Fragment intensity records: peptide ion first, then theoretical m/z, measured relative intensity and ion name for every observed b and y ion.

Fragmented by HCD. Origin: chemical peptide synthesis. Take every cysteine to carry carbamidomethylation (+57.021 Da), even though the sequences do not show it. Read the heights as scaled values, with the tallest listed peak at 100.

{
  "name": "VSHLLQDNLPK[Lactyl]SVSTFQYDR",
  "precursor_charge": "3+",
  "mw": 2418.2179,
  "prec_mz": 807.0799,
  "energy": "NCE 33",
  "peakList": [[175.119, 51, "y1+"], [187.108, 5, "b2+"], [290.146, 7, "y2+"], [324.167, 28, "b3+"], [397.214, 8, "b7++"], [437.251, 24, "b4+"], [453.209, 17, "y3+"], [454.235, 6, "b8++"], [550.335, 26, "b5+"], [581.268, 15, "y4+"], [659.362, 3, "b11++"], [678.393, 18, "b6+"], [700.346, 48, "y11++"], [728.336, 29, "y5+"], [793.420, 16, "b7+"], [829.384, 37, "y6+"], [907.463, 54, "b8+"], [916.416, 98, "y7+"], [1015.484, 36, "y8+"], [1020.547, 71, "b9+"], [1102.516, 100, "y9+"], [1117.600, 6, "b10+"], [1302.632, 27, "y10+"], [1399.685, 66, "y11+"]]
}

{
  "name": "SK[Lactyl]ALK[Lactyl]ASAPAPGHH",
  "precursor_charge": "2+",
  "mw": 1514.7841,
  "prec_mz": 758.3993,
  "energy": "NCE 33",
  "peakList": [[156.077, 12, "y1+"], [288.155, 49, "b2+"], [293.136, 8, "y2+"], [350.157, 3, "y3+"], [359.193, 100, "b3+"], [387.188, 1, "y8++"], [447.210, 88, "y4+"], [472.277, 17, "b4+"], [518.247, 6, "y5+"], [522.765, 2, "y10++"], [612.335, 3, "b12++"], [615.300, 60, "y6+"], [672.393, 7, "b5+"], [686.337, 18, "y7+"], [743.430, 4, "b6+"], [773.369, 35, "y8+"], [830.462, 2, "b7+"], [844.406, 55, "y9+"], [901.499, 1, "b8+"], [1044.522, 38, "y10+"], [1157.606, 21, "y11+"], [1228.643, 26, "y12+"]]
}

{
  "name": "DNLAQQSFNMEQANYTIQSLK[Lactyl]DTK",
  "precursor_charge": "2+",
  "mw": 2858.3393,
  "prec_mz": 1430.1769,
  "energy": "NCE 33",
  "peakList": [[147.113, 20, "y1+"], [230.077, 97, "b2+"], [248.160, 46, "y2+"], [343.161, 90, "b3+"], [363.187, 48, "y3+"], [414.198, 49, "b4+"], [542.257, 15, "b5+"], [563.304, 84, "y4+"], [670.315, 19, "b6+"], [676.388, 39, "y5+"], [763.420, 100, "y6+"], [891.478, 65, "y7+"], [1004.562, 51, "y8+"], [1105.610, 51, "y9+"], [1149.499, 12, "b10+"], [1268.673, 15, "y10+"], [1382.716, 35, "y11+"], [1453.753, 36, "y12+"], [1581.812, 14, "y13+"], [1710.854, 14, "y14+"], [1841.895, 18, "y15+"]]
}

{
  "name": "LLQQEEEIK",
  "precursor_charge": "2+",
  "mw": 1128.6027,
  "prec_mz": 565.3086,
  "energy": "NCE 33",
  "peakList": [[147.113, 100, "y1+"], [227.175, 24, "b2+"], [260.197, 21, "y2+"], [355.234, 5, "b3+"], [389.239, 9, "y3+"], [452.225, 6, "y7++"], [518.282, 17, "y4+"], [647.325, 30, "y5+"], [775.383, 40, "y6+"], [903.442, 63, "y7+"], [1016.526, 24, "y8+"]]
}

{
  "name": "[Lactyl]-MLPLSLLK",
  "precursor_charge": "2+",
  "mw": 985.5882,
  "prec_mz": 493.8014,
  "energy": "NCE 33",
  "peakList": [[147.113, 8, "y1+"], [204.069, 17, "b1+"], [260.197, 7, "y2+"], [317.153, 3, "b2+"], [335.729, 43, "y6++"], [373.281, 5, "y3+"], [392.271, 1, "y7++"], [460.313, 24, "y4+"], [573.397, 15, "y5+"], [670.450, 100, "y6+"], [783.534, 13, "y7+"]]
}

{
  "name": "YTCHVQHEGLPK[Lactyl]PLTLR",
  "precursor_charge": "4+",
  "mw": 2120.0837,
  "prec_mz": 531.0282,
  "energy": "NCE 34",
  "peakList": [[175.119, 16, "y1+"], [265.118, 1, "b2+"], [288.203, 4, "y2+"], [300.197, 8, "y5++"], [389.251, 19, "y3+"], [448.782, 3, "y7++"], [502.335, 14, "y4+"], [556.733, 7, "b9++"], [599.388, 100, "y5+"], [661.801, 2, "b11++"], [799.504, 1, "y6+"], [866.927, 8, "b14++"], [896.556, 1, "y7+"], [1112.458, 3, "b9+"]]
}

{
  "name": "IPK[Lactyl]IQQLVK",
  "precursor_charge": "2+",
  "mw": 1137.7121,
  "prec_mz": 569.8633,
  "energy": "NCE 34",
  "peakList": [[147.113, 17, "y1+"], [211.144, 8, "b2+"], [244.166, 9, "y4++"], [246.181, 8, "y2+"], [326.705, 1, "b5++"], [359.265, 3, "y3+"], [390.734, 4, "b6++"], [411.260, 16, "b3+"], [464.795, 2, "y7++"], [487.324, 3, "y4+"], [513.321, 100, "y8++"], [524.344, 3, "b4+"], [615.382, 7, "y5+"], [652.403, 3, "b5+"], [728.466, 21, "y6+"], [780.461, 17, "b6+"], [893.545, 3, "b7+"], [928.583, 18, "y7+"], [992.614, 1, "b8+"], [1025.635, 14, "y8+"]]
}

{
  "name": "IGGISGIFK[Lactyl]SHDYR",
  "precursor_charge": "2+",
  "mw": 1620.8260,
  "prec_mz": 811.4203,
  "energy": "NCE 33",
  "peakList": [[171.113, 10, "b2+"], [175.119, 18, "y1+"], [228.134, 29, "b3+"], [338.182, 100, "y2+"], [341.218, 3, "b4+"], [453.209, 8, "y3+"], [485.272, 9, "b6+"], [512.746, 6, "y7++"], [590.268, 8, "y4+"], [597.799, 3, "y9++"], [641.315, 11, "y10++"], [677.300, 26, "y5+"], [726.367, 3, "y12++"], [754.878, 6, "y13++"], [877.416, 22, "y6+"], [1024.485, 52, "y7+"], [1137.569, 9, "y8+"], [1194.590, 32, "y9+"], [1281.622, 63, "y10+"], [1284.658, 5, "b12+"], [1451.728, 3, "y12+"], [1508.749, 5, "y13+"]]
}

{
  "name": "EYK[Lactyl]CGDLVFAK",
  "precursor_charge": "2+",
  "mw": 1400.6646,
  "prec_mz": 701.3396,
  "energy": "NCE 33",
  "peakList": [[147.113, 35, "y1+"], [218.150, 62, "y2+"], [293.113, 4, "b2+"], [365.218, 100, "y3+"], [464.287, 28, "y4+"], [493.229, 27, "b3+"], [577.371, 24, "y5+"], [692.398, 8, "y6+"], [710.281, 1, "b5+"], [749.419, 77, "y7+"]]
}

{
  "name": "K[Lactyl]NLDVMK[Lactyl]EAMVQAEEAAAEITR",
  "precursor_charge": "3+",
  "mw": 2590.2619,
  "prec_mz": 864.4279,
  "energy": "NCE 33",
  "peakList": [[175.119, 100, "y1+"], [276.167, 21, "y2+"], [315.166, 19, "b2+"], [487.255, 25, "b7++"], [518.293, 19, "y4+"], [551.776, 25, "b8++"], [587.295, 26, "b9++"], [589.330, 37, "y5+"], [642.346, 15, "b5+"], [660.367, 49, "y6+"], [731.405, 53, "y7+"], [773.386, 26, "b6+"], [860.447, 48, "y8+"], [989.490, 62, "y9+"], [1060.527, 93, "y10+"], [1102.545, 17, "b8+"], [1173.582, 33, "b9+"], [1188.585, 61, "y11+"], [1287.654, 16, "y12+"]]
}

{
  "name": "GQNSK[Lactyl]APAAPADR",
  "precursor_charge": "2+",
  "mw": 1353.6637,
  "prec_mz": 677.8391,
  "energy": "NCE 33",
  "peakList": [[175.119, 11, "y1+"], [186.087, 12, "b2+"], [290.146, 1, "y2+"], [300.130, 4, "b3+"], [349.185, 2, "y7++"], [361.183, 1, "y3+"], [387.162, 4, "b4+"], [458.236, 25, "y4+"], [528.278, 2, "y10++"], [529.273, 7, "y5+"], [587.278, 2, "b5+"], [600.310, 3, "y6+"], [658.315, 2, "b6+"], [697.363, 100, "y7+"], [755.368, 1, "b7+"], [768.400, 49, "y8+"], [826.405, 1, "b8+"], [897.442, 1, "b9+"], [968.516, 14, "y9+"], [1055.548, 16, "y10+"], [1065.532, 1, "b11+"], [1169.591, 10, "y11+"], [1180.559, 1, "b12+"]]
}

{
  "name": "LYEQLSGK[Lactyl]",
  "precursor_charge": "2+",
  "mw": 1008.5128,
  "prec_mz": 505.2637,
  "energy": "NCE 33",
  "peakList": [[219.134, 90, "y1+"], [276.155, 100, "y2+"], [277.155, 43, "b2+"], [363.187, 47, "y3+"], [406.197, 15, "b3+"], [476.271, 8, "y4+"], [534.256, 15, "b4+"], [604.330, 1, "y5+"], [647.340, 3, "b5+"], [733.373, 1, "y6+"], [734.372, 1, "b6+"], [791.393, 1, "b7+"]]
}

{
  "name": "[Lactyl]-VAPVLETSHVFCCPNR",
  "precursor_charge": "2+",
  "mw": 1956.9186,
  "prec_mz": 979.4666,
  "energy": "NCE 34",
  "peakList": [[172.097, 47, "b1+"], [175.119, 49, "y1+"], [243.134, 48, "b2+"], [340.187, 85, "b3+"], [386.215, 35, "y3+"], [439.255, 100, "b4+"], [552.339, 14, "b5+"], [681.382, 9, "b6+"], [1006.520, 9, "b9+"]]
}